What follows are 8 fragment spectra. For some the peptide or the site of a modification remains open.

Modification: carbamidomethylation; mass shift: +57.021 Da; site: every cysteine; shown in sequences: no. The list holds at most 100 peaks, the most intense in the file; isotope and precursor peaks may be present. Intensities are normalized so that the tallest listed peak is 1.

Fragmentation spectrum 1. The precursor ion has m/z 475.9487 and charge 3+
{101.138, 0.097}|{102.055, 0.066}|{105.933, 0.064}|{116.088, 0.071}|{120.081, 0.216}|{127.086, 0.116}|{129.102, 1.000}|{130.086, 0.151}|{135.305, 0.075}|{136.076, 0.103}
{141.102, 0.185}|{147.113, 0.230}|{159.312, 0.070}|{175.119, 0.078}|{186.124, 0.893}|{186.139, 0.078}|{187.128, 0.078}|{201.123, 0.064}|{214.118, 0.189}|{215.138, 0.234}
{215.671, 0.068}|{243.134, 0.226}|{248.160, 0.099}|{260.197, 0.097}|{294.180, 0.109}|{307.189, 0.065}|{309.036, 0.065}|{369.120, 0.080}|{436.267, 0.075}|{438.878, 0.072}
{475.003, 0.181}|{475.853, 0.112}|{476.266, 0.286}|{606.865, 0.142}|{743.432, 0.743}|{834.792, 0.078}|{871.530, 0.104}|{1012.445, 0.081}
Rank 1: NVELVKPSGLELK
P(correct): 0.90
Formula: C64H112N16O20
Mass error: +0.3 ppm
Species: Flavobacterium johnsoniae
Identified fragments:
- 147.113: y1
- 260.197: y2
- 743.432: y7
- 871.530: y8
- 436.267: y8(2+)
- 606.865: y11(2+)
- 214.118: b2
- 129.102: y1-18
- 130.086: y1-17
- 186.124: a2
- 215.138: internal EL-28
- 243.134: internal EL
- 102.055: immonium E
- 187.128: a2 13C

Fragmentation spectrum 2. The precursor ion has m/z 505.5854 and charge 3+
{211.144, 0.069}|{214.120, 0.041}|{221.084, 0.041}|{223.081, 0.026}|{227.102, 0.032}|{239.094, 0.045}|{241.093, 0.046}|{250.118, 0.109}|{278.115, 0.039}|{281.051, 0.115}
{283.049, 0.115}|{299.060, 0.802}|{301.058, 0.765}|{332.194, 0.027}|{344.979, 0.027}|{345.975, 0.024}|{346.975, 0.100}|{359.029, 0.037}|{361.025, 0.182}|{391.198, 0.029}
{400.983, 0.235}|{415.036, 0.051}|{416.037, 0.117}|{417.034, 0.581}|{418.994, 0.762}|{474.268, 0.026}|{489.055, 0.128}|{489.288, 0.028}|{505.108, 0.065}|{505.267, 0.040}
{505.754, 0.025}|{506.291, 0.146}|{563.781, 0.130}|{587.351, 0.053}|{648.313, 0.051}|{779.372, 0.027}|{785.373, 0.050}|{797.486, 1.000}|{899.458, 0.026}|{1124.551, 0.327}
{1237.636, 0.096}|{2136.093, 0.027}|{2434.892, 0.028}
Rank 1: NYLPELHAIECR
P(correct): 0.90
Formula: C66H103N19O20S
Mass error: -0.2 ppm
Identified fragments:
- 648.313: y5
- 785.373: y6
- 1124.551: y9
- 1237.636: y10
- 278.115: b2
- 391.198: b3
- 250.118: a2

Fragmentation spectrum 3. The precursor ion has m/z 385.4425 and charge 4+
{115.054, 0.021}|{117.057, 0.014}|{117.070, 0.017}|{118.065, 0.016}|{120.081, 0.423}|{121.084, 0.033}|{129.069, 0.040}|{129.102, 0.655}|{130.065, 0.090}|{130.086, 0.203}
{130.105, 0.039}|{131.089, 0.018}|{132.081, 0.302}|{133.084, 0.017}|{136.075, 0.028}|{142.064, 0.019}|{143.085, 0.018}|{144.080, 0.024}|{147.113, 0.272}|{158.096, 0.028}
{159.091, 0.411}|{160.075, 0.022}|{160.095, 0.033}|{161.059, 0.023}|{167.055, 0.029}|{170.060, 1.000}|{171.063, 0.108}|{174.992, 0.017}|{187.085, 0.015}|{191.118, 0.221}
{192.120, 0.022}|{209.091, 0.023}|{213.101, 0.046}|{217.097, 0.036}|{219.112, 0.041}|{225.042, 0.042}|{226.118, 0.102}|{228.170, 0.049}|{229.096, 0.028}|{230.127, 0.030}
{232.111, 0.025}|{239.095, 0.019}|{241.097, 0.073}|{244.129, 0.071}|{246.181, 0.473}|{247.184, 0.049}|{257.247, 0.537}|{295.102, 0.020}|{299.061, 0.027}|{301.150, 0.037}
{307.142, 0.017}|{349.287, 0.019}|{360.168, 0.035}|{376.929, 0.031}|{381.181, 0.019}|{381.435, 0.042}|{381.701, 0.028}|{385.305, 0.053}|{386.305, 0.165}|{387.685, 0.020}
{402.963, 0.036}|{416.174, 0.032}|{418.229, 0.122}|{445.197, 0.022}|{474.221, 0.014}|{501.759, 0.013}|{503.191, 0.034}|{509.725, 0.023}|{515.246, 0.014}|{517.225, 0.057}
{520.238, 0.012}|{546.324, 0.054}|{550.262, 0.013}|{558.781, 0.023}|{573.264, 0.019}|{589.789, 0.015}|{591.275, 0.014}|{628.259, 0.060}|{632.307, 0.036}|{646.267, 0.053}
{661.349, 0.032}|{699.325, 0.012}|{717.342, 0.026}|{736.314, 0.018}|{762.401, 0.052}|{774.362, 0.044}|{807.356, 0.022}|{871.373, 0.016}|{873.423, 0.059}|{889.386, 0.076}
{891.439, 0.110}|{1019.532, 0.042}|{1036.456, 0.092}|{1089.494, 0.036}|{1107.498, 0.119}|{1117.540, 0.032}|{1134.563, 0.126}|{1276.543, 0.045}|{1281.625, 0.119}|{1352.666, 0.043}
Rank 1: WAFDKETDKGDVK
P(correct): 0.99
Formula: C69H103N17O23
Mass error: -0.2 ppm
Species: Flavobacterium johnsoniae
Identified fragments:
- 147.113: y1
- 246.181: y2
- 418.229: y4
- 546.324: y5
- 661.349: y6
- 762.401: y7
- 381.701: y7(2+)
- 891.439: y8
- 1019.532: y9
- 1134.563: y10
- 1281.625: y11
- 1352.666: y12
- 129.102: y1-18
- 130.086: y1-17
- 228.170: y2-18
- 873.423: y8-18
- 501.759: y9-17(2+)
- 1117.540: y10-17
- 558.781: y10-18(2+)
- 632.307: y11-18(2+)
- 1276.543: b11-17
- 230.127: a2
- 381.181: precursor-17(4+)
- 301.150: internal DKG
- 416.174: internal DKGD
- 474.221: internal DKET
- 520.238: internal FDKE
- 120.081: immonium F
- 159.091: immonium W
- 121.084: immonium F 13C
- 130.105: y1-18 13C
- 131.089: y1-17 13C
- 160.095: immonium W 13C
- 247.184: y2 13C

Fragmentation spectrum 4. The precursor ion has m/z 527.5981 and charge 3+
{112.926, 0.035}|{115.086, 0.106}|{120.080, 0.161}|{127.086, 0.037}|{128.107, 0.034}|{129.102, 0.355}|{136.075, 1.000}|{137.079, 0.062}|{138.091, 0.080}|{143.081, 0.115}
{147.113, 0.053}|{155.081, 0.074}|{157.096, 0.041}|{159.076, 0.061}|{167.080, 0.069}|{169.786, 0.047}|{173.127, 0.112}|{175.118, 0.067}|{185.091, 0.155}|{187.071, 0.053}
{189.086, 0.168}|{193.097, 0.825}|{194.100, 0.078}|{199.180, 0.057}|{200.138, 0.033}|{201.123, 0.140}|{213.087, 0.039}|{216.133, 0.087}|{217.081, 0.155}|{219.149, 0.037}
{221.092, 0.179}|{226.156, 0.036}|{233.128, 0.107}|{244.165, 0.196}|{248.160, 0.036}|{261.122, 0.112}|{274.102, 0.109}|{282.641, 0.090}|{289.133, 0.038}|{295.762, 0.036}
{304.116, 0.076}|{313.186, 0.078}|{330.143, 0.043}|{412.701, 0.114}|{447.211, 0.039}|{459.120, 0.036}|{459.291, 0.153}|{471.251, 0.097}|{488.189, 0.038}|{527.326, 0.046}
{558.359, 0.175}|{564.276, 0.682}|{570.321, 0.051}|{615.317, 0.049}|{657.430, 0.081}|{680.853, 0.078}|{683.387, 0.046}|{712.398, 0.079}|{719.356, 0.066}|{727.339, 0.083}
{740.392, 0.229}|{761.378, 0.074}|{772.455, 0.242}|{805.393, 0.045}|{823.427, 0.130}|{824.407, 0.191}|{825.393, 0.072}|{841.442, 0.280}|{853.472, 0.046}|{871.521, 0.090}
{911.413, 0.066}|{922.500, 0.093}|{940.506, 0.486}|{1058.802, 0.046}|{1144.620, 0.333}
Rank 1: GYSESGEVDVVSKPK
P(correct): 0.99
Formula: C68H109N17O26
Mass error: -0.3 ppm
Species: Flavobacterium johnsoniae
Identified fragments:
- 147.113: y1
- 244.165: y2
- 459.291: y4
- 558.359: y5
- 657.430: y6
- 772.455: y7
- 871.521: y8
- 1144.620: y11
- 680.853: y13(2+)
- 221.092: b2
- 129.102: y1-18
- 226.156: y2-18
- 193.097: a2
- 274.102: internal ESG
- 304.116: internal SES
- 313.186: internal SKP
- 136.075: immonium Y
- 137.079: immonium Y 13C
- 194.100: a2 13C

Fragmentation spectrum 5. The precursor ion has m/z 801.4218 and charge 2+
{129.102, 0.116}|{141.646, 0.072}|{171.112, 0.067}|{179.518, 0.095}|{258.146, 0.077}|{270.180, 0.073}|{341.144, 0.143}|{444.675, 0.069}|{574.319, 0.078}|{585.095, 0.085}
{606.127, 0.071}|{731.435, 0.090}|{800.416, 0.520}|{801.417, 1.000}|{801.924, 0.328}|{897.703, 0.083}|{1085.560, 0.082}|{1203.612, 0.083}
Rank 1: IGVETQNEVVKEEK
P(correct): 0.90
Formula: C68H116N18O26
Mass error: -1.1 ppm
Identified fragments:
- 731.435: y6
- 1203.612: y10
- 171.112: b2
- 270.180: b3
- 129.102: y1-18
- 258.146: y2-18
- 1085.560: y9-17

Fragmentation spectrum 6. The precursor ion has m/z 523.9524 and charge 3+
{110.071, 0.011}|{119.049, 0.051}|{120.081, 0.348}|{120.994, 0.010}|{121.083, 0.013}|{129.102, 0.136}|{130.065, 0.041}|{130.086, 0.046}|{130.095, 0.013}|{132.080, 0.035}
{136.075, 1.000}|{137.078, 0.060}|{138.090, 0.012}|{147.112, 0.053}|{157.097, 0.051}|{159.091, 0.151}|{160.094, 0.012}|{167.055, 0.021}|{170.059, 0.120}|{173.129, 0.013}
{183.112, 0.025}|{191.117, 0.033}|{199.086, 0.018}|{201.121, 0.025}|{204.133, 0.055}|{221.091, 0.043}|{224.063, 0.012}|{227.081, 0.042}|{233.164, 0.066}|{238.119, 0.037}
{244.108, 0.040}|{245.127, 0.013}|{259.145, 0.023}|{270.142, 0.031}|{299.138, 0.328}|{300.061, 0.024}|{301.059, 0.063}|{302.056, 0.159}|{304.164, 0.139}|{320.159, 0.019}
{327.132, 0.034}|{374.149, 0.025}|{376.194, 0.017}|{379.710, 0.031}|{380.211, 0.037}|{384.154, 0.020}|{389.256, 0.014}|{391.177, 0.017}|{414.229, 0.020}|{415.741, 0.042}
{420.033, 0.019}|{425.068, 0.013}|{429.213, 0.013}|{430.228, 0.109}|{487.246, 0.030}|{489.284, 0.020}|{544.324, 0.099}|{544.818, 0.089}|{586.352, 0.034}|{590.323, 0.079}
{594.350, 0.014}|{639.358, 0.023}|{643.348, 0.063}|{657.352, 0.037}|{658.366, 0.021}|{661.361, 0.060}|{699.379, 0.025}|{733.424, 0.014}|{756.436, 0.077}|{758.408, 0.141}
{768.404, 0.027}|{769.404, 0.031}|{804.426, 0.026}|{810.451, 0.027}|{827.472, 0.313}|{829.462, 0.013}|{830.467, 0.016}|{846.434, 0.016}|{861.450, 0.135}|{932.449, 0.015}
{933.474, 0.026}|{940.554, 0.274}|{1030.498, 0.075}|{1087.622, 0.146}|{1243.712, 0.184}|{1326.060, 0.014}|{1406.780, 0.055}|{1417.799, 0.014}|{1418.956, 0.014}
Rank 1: YYGVFLAIRPNEK
P(correct): 0.99
Formula: C75H112N18O19
Mass error: +0.2 ppm
Species: Flavobacterium johnsoniae
Identified fragments:
- 147.112: y1
- 487.246: y4
- 643.348: y5
- 756.436: y6
- 827.472: y7
- 940.554: y8
- 1087.622: y9
- 544.324: y9(2+)
- 1243.712: y11
- 1406.780: y12
- 327.132: b2
- 384.154: b3
- 129.102: y1-18
- 130.086: y1-17
- 810.451: y7-17
- 299.138: a2
- 157.097: internal GV
- 221.091: internal YG
- 304.164: internal GVF
- 320.159: internal YGV
- 120.081: immonium F
- 136.075: immonium Y
- 121.083: immonium F 13C
- 137.078: immonium Y 13C

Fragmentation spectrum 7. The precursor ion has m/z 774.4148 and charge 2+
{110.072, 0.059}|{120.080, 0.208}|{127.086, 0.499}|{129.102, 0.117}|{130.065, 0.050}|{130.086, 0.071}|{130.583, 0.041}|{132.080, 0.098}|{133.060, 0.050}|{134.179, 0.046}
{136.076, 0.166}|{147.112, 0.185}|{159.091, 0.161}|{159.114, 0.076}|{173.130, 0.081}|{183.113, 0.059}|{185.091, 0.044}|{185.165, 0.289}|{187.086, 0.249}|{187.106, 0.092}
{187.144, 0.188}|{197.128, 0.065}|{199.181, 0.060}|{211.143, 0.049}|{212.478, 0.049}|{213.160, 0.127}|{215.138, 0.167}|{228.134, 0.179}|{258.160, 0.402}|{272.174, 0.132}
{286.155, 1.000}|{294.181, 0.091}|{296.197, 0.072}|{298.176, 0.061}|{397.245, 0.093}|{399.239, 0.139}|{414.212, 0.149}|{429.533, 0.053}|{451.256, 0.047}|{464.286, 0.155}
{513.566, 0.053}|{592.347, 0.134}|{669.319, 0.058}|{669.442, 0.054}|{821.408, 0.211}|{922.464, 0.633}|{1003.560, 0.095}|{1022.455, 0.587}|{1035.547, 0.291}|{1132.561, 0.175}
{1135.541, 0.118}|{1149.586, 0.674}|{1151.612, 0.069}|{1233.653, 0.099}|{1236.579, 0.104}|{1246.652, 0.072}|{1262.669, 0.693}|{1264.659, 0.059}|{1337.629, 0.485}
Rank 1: VWLNLTNDQGLFK
P(correct): 0.99
Formula: C72H110N18O20
Mass error: +0.4 ppm
Species: Flavobacterium johnsoniae
Identified fragments:
- 147.112: y1
- 294.181: y2
- 464.286: y4
- 592.347: y5
- 821.408: y7
- 922.464: y8
- 1035.547: y9
- 1149.586: y10
- 1262.669: y11
- 286.155: b2
- 399.239: b3
- 129.102: y1-18
- 130.086: y1-17
- 1132.561: y10-17
- 258.160: a2
- 187.144: internal LT-28
- 197.128: internal LT-18
- 215.138: internal LT
- 228.134: internal LN
- 414.212: internal WLN
- 120.080: immonium F
- 159.091: immonium W

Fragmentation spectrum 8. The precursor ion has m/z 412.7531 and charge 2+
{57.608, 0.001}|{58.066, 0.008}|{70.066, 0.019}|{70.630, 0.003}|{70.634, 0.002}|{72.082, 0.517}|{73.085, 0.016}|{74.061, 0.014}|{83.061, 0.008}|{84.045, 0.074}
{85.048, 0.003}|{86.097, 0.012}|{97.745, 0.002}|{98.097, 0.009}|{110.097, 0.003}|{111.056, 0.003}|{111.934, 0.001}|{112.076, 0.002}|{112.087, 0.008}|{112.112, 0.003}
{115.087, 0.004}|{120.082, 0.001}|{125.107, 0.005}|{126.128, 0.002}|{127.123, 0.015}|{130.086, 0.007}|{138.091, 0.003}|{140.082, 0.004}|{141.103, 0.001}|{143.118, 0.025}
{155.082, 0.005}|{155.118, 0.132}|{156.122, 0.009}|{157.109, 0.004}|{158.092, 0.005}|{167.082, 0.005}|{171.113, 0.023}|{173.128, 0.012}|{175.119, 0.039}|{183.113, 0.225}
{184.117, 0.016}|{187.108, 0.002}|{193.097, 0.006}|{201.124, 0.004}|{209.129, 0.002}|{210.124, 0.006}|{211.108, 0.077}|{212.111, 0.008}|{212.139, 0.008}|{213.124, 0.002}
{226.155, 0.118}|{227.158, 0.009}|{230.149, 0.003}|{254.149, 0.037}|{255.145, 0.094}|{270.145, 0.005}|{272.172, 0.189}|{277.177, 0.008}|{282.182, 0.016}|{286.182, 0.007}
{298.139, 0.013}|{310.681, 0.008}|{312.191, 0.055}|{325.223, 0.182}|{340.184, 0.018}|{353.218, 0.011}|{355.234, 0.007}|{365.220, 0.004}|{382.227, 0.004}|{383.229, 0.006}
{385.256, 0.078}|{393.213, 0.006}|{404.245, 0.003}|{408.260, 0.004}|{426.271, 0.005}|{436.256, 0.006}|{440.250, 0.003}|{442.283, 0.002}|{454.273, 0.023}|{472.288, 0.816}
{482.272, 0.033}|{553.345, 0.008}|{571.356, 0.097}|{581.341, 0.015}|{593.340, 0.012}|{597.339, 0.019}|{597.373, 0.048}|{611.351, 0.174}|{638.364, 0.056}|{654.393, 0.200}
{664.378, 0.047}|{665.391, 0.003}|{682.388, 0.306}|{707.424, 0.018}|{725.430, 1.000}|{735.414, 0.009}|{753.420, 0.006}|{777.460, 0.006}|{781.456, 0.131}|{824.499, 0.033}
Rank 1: VAKHEIK
P(correct): 0.50
Identified fragments:
- 654.393: y5
- 725.430: y6
- 171.113: b2
- 130.086: y1-17
- 707.424: y6-18
- 282.182: b3-17
- 210.124: b4-17(2+)
- 143.118: a2
- 404.245: precursor-17(2+)
- 824.499: precursor
- 72.082: immonium V
- 84.045: immonium E-18
- 86.097: immonium L/I
- 73.085: immonium V 13C
- 85.048: immonium E-18 13C

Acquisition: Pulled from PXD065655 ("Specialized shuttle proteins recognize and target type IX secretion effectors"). The sample analysed here came from Flavobacterium johnsoniae. The study asks which PorP/SprF-like shuttle proteins recognize Type B C-terminal domains (CTDs) of type IX secretion substrates in Flavobacterium johnsoniae. Strains producing sfGFP fused to various CTDs, or periplasmic sfGFP as a control, were cross-linked and anti-GFP pull-downs were analysed by label-free quantitative proteomics, with three biological replicates each injected three times. The digesting enzyme was trypsin. Spectrometer: Q Exactive Plus. Peaks come from MaxQuant's processed lists, in which most multiply charged fragments are given as 1+.